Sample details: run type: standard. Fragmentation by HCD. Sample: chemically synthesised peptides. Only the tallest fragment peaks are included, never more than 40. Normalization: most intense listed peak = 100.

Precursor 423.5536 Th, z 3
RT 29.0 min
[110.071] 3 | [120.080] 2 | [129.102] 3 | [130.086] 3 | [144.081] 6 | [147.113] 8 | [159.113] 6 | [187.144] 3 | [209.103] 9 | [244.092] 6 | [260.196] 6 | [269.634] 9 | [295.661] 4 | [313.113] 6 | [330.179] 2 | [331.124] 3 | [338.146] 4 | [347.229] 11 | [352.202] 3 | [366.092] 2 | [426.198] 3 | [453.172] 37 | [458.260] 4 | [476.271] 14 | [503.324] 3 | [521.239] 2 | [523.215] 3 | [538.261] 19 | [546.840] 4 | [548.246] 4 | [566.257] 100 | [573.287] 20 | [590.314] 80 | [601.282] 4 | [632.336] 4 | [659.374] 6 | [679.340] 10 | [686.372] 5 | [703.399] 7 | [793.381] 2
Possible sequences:
1. AHEDLLNESIK, probability 99%
Mods: none | Elemental formula: C54H89N15O20 | Monoisotopic mass: 1267.6408 Da | Precursor mass error: -1.5 ppm | Explained intensity: 86%
Annotation: [(110.071, "Imm-H"), (129.102, "y1-H2O"), (130.086, "y1-NH3"), (147.113, "y1"), (209.103, "b2"), (244.092, "NE internal"), (260.196, "y2"), (295.661, "y5 2+"), (313.113, "NES-H2O internal"), (331.124, "NES internal"), (338.146, "b3"), (347.229, "y3"), (352.202, "y6 2+"), (453.172, "b4"), (458.260, "y4-H2O"), (476.271, "y4"), (538.261, "a5"), (548.246, "b5-H2O"), (566.257, "b5"), (573.287, "y5-NH3"), (590.314, "y5"), (679.340, "b6"), (686.372, "y6-NH3"), (703.399, "y6"), (793.381, "b7")]